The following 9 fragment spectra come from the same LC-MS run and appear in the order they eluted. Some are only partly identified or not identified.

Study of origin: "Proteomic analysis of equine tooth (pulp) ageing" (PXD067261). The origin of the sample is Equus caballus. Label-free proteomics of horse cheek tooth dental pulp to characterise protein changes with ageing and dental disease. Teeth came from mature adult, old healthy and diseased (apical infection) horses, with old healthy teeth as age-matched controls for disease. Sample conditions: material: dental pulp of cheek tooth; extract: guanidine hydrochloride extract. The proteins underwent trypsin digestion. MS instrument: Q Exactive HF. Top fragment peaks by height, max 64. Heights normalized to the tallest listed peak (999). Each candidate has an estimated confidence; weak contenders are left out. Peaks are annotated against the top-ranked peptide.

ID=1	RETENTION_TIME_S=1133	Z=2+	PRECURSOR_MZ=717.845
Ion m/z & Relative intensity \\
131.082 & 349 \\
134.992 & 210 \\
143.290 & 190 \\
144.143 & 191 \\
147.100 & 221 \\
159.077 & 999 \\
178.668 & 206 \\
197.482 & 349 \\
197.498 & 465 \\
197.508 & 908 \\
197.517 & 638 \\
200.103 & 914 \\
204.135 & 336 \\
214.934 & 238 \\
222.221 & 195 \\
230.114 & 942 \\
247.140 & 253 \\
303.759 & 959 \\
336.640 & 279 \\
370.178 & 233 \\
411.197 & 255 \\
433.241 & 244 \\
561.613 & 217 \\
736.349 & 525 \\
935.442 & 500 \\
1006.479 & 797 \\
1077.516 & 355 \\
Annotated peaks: 204.135: y2 +GK; 433.241: y5 +SAA; 736.349: y8 +TN[+0.9840]S; 935.442: y10 +AQ; 1006.479: y11 +A; 1077.516: y12 +A; 159.077: b2 +SA; 230.114: b3 +A; 411.197: b5-H2O; 131.082: a2; 200.103: AQ internal
Sequence: SAAQAAAQTN[+0.9840]SSAAGK (0.90)
Monoisotopic mass: 1433.6747 Da | Protein's organism: Equus caballus | Residues whose order the peaks leave open: S1-A2, A7-Q8, T9-S11, S12-A14, G15-K16

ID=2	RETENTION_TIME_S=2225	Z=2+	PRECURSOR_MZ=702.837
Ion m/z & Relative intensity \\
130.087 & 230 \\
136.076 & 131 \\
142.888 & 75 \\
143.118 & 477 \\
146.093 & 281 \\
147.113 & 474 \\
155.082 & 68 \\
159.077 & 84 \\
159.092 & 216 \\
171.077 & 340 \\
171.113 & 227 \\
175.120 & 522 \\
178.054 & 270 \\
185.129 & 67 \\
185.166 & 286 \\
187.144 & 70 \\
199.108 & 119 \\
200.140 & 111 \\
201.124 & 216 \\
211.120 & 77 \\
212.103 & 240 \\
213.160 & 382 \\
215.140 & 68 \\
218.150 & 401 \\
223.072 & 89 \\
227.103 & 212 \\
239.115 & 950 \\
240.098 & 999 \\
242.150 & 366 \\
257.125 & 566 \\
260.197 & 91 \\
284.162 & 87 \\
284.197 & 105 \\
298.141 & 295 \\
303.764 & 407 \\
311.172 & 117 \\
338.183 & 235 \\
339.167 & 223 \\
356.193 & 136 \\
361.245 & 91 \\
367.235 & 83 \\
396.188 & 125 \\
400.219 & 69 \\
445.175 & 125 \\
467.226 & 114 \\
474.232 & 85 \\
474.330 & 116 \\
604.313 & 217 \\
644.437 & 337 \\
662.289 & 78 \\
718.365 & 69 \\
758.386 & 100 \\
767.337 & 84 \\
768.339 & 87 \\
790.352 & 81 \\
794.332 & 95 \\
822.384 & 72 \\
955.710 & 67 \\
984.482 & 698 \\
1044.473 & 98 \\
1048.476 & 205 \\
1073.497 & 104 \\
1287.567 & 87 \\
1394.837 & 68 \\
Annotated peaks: 147.113: y1 +K; 218.150: y2 +A; 604.313: y5 +WAE; 822.384: y7 +AM[+15.9949]; 1048.476: y9 +PE; 257.125: b2 +QQ; 356.193: b3 +V; 130.087: y1-NH3; 200.140: y2-H2O; 201.124: y2-NH3; 400.219: y4-H2O; 758.386: y7-CH4SO; 984.482: y9-CH4SO; 239.115: b2-H2O; 240.098: b2-NH3; 338.183: b3-H2O; 339.167: b3-NH3; 298.141: PEA internal; 445.175: PEAM[+15.9949] internal; 159.092: imm. W
Sequence: QQVPEAM[+15.9949]WAEAK picked at isotope +1 (0.98)
Monoisotopic mass: 1402.6551 Da | Protein's organism: Equus caballus | Residues whose order the peaks leave open: P4-E5, A6-M7, W8-E10

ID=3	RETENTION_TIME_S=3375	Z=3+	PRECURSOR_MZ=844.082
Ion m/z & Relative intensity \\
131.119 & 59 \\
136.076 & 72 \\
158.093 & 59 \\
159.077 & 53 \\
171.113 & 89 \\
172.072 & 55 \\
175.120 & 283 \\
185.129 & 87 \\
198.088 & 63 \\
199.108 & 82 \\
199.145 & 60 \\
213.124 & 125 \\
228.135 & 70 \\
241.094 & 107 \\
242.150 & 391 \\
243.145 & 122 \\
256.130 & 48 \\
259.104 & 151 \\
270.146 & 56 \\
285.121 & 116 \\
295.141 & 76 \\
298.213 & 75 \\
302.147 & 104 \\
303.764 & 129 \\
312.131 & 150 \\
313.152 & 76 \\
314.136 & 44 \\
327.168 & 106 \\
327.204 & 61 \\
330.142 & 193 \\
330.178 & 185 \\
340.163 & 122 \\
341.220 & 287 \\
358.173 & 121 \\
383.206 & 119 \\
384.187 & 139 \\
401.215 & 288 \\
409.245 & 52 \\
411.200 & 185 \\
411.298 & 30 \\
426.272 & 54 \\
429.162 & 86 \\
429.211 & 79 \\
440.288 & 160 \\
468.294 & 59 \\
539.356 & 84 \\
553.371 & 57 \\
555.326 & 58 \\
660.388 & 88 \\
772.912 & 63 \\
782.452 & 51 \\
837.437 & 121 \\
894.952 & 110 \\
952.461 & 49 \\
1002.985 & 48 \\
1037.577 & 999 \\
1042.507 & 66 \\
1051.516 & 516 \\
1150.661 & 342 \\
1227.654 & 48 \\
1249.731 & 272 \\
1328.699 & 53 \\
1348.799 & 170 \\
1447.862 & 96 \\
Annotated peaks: 175.120: y1 +R; 660.388: y6; 772.912: y14++; 837.437: y15++ +E; 894.952: y16++ +D; 952.461: y17++ +D; 1002.985: y18++ +T; 1051.516: y19++ +P; 159.077: b2 +AS; 330.142: b5 +GGG; 429.211: b6 +V; 158.093: y1-NH3; 1227.654: y11-NH3; 1328.699: y12-NH3; 1042.507: y19-H2O++; 198.088: b3-H2O; 312.131: b5-H2O; 411.200: b6-H2O; 302.147: a5; 401.215: a6; 172.072: GGG internal; 259.104: SGGG internal; 314.136: PTD internal; 358.173: QATG internal; 429.162: PTDD internal
Sequence: ASGGGVPTDDEQATGLEREVLMAAR (0.90)
Monoisotopic mass: 2529.2129 Da | Protein's organism: Equus caballus | Residues whose order the peaks leave open: A1-S2, Q12-E19, V20-A24

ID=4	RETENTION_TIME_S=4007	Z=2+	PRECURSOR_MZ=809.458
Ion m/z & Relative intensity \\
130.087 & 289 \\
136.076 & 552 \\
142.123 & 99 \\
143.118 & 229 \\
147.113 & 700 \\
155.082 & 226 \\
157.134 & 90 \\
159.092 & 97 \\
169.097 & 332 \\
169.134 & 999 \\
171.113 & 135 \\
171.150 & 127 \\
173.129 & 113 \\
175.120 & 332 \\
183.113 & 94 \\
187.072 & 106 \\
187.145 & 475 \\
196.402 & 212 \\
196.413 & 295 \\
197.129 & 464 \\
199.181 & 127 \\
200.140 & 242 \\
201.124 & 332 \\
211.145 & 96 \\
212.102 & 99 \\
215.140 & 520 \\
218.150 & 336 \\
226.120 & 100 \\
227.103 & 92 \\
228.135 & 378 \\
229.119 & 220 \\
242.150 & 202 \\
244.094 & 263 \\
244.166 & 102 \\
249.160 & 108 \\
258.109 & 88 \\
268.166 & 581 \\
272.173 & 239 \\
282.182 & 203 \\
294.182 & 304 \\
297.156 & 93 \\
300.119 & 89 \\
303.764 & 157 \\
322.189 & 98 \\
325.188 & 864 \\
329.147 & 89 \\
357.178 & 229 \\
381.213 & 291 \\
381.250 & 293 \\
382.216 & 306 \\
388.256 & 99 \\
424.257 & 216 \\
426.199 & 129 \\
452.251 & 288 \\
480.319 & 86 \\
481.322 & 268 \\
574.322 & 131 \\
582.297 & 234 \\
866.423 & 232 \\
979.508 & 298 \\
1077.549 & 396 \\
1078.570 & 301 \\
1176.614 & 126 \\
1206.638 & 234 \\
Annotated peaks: 147.113: y1 +K; 218.150: y2 +A; 388.256: y4 +AV; 574.322: y6 +GE; 866.423: y8 +EY; 979.508: y9 +L; 1078.570: y10 +V; 1206.638: y11 +Q; 215.140: b2 +LT; 130.087: y1-NH3; 200.140: y2-H2O; 201.124: y2-NH3; 197.129: b2-H2O; 294.182: b3-H2O; 187.145: a2; 242.150: AVA internal; 258.109: GEA internal; 325.188: PVQ internal; 357.178: GEAV internal; 424.257: PVQV internal; 136.076: imm. Y
Sequence: LTPVQVLEYGEAVAK picked at isotope +1 (0.90)
Monoisotopic mass: 1615.8821 Da | Protein's organism: Equus caballus | Residues whose order the peaks leave open: L1-T2, P3-V4, E8-Y9, G10-E11, A12-V13

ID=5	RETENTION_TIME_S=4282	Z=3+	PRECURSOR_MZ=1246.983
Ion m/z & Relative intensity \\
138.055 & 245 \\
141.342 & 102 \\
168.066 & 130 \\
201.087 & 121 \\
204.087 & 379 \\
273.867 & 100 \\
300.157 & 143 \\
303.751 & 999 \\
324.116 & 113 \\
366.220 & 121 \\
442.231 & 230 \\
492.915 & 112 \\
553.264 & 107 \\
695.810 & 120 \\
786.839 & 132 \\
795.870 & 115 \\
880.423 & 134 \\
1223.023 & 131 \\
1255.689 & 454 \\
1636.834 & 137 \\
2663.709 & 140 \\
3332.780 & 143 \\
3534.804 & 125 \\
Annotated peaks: 1255.689: y12; 201.087: b2 +AE; 300.157: b3 +V; 442.231: b5 +AA
Sequence: AEVAAIYEPPQIGTQNSLELLEDPKADVVDEIAAK picked at isotope +2 (0.55)

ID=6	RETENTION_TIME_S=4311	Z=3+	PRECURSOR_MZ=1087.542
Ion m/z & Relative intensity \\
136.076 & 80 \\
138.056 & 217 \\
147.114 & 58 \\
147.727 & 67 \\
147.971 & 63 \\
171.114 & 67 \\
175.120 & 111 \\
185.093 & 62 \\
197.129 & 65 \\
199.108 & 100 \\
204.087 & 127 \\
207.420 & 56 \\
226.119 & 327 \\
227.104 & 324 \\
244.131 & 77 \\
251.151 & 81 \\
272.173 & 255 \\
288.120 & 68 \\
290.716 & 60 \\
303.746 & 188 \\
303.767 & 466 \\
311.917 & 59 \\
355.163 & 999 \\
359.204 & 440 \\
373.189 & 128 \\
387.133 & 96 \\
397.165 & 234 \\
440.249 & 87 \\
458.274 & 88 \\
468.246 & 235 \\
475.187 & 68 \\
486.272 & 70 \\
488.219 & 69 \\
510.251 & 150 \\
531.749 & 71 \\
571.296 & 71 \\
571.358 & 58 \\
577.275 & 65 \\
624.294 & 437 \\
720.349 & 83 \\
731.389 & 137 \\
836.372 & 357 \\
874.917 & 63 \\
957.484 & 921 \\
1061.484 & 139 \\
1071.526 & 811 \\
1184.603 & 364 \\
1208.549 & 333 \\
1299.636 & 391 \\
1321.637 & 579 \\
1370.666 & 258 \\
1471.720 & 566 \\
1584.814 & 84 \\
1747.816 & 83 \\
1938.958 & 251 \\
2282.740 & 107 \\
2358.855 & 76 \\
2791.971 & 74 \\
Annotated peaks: 175.120: y1 +R; 272.173: y2 +P; 359.204: y3 +S; 458.274: y4 +V; 571.358: y5 +L; 731.389: y6 +C[+57.0215]; 957.484: y8 +PE; 1071.526: y9 +N; 1184.603: y10 +I; 1299.636: y11 +D; 1370.666: y12 +A; 1471.720: y13 +T; 1584.814: y14 +I; 1938.958: y17 +PEQ; 397.165: b3 +MQH; 510.251: b4 +L; 624.294: b5 +N; 836.372: b7 +PD; 1061.484: b9 +PQ; 1208.549: b10 +F; 1321.637: b11 +I; 185.093: SP internal; 199.108: PE-CO internal; 226.119: PQ internal; 227.104: PE internal; 251.151: HL internal; 288.120: TAD internal; 355.163: PEQ internal; 373.189: PQF internal; 387.133: PEC[+57.0215] internal; 468.246: IPEQ internal; 486.272: PQFI internal
Sequence: MQHLNPDPQFIPEQITADINPEC[+57.0215]LVSPR picked at isotope +1 (0.99)
Monoisotopic mass: 3258.5802 Da | Protein's organism: Equus caballus | Residues whose order the peaks leave open: M1-H3, P6-D7, P8-Q9, P12-Q14, P21-E22

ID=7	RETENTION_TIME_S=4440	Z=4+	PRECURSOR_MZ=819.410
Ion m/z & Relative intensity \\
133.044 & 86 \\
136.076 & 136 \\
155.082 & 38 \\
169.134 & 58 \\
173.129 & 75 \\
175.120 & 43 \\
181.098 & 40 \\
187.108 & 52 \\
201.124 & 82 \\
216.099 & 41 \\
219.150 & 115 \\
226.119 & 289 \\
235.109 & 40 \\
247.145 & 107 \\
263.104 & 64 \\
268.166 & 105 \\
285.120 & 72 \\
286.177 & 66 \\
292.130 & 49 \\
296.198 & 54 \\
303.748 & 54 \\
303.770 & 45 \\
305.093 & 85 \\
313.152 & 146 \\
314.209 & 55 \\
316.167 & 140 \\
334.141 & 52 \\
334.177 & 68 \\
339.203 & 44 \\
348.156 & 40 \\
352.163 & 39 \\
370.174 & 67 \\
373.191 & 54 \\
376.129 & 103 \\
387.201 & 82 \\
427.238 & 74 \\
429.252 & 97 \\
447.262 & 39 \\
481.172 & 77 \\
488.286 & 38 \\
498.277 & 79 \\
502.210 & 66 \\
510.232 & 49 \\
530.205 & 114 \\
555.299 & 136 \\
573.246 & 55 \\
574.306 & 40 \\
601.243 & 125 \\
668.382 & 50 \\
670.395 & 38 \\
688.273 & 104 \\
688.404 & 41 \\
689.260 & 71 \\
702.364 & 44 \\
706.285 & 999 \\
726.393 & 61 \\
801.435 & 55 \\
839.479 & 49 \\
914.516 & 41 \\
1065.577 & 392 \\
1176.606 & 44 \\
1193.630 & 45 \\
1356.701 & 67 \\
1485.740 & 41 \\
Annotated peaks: 175.120: y1 +R; 726.393: y5; 839.479: y6 +L; 1065.577: y8 +PE; 1193.630: y9 +Q; 1356.701: y10 +Y; 1485.740: y11 +E; 187.108: b2 +VS; 286.177: b3 +V; 1176.606: y9-NH3; 268.166: b3-H2O; 136.076: imm. Y
Sequence: VSVVANTPSGPVEAFDFAEYQPELFEKFR picked at isotope +1 (0.60); alternatively VSVVAN[+0.9840]TPSGPVEAFDFAEYQPELFEKFR (0.30)
The extra dalton could be deamidation or an isotope peak.
Protein's organism: Equus caballus

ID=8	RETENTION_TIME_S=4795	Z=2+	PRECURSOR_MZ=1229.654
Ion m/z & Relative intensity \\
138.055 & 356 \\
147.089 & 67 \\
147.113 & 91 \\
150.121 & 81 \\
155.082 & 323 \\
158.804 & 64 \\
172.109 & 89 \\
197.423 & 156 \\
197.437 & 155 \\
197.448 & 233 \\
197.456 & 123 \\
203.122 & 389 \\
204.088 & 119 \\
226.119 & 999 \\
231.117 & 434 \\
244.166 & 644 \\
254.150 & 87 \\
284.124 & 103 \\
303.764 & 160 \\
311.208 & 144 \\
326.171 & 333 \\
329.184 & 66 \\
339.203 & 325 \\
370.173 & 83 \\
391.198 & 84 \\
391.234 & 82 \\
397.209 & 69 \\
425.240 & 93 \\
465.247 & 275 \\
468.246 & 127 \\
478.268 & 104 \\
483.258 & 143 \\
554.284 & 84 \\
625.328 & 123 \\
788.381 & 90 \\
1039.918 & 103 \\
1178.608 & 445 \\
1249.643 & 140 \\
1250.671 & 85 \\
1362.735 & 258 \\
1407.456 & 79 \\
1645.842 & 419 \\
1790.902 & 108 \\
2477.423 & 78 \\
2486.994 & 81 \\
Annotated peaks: 147.113: y1 +K; 244.166: y2 +P; 391.234: y3 +F; 478.268: y4 +S; 625.328: y5 +F; 1178.608: y10; 1249.643: y11 +A; 1362.735: y12 +L; 1645.842: y15 +PAD; 231.117: b2 +MV; 203.122: a2; 226.119: PGA internal; 254.150: VPG internal; 284.124: PAD internal; 326.171: PID internal; 329.184: ALGS internal; 339.203: PGAL internal; 397.209: PADL internal; 425.240: PIDV internal; 468.246: PADLA internal; 483.258: PGALGS internal; 554.284: PIDVE internal
Sequence: MVVPGALGSPADLAPIDVEFSFPK picked at isotope +1 (0.90)
Monoisotopic mass: 2456.2661 Da | Protein's organism: Equus caballus | Residues whose order the peaks leave open: M1-V2, V3-S9, P10-D12, P15-E19

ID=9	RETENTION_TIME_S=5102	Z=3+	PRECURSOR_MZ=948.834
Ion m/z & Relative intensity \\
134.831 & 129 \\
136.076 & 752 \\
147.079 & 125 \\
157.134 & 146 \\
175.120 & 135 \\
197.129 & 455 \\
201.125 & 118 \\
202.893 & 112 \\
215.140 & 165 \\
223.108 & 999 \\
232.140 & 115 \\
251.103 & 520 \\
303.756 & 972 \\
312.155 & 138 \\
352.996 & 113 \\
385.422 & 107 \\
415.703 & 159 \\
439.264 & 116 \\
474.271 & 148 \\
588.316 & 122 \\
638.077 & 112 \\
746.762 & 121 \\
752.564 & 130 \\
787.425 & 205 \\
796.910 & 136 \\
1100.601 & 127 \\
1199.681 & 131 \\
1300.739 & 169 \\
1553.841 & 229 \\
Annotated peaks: 175.120: y1 +R; 232.140: y2 +G; 474.271: y4 +LE; 787.425: y7 +LEA; 1100.601: y10 +LAE; 1199.681: y11 +V; 251.103: b2 +SY; 223.108: a2; 197.129: LT-H2O internal; 215.140: LT internal; 136.076: imm. Y
Sequence: SYLTEQVNQDLPKQVLAELEALEGR picked at isotope +1 (0.80); alternatively SYLTEQVN[+0.9840]QDLPKQVLAELEALEGR (0.05)
The extra dalton could be deamidation or an isotope peak.
Protein's organism: Equus caballus